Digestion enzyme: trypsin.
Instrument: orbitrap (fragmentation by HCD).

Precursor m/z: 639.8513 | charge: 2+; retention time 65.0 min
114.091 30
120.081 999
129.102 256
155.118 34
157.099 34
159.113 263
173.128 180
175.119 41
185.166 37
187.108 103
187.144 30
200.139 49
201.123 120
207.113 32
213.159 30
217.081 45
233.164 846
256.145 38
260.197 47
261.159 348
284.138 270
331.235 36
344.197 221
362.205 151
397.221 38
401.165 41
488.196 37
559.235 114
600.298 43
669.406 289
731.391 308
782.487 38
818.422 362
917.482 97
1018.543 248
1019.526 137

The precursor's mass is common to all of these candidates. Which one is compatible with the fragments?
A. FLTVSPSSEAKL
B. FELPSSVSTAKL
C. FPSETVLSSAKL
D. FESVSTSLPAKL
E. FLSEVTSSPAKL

FLTVSPSSEAKL, labeled A. In terms of matched b and y ions, the counts are 8 for A, 2 for B, 2 for C, 2 for D and 4 for E.

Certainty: high
Interpreted peaks: immonium F at 120.081, a2 at 233.164, y8 at 818.422, b2 at 261.159, y7 at 731.391, internal VS-CO at 159.113, y10 at 1018.543, b3-H2O at 344.197, internal TV-CO at 173.128, b3 at 362.205, internal TV at 201.123, internal VS at 187.108, y9 at 917.482, internal AK at 200.139, y2 at 260.197, internal SE at 217.081, internal PSSEAK at 600.298, internal PSSE at 401.165, y3 at 331.235, y1-H2O at 114.091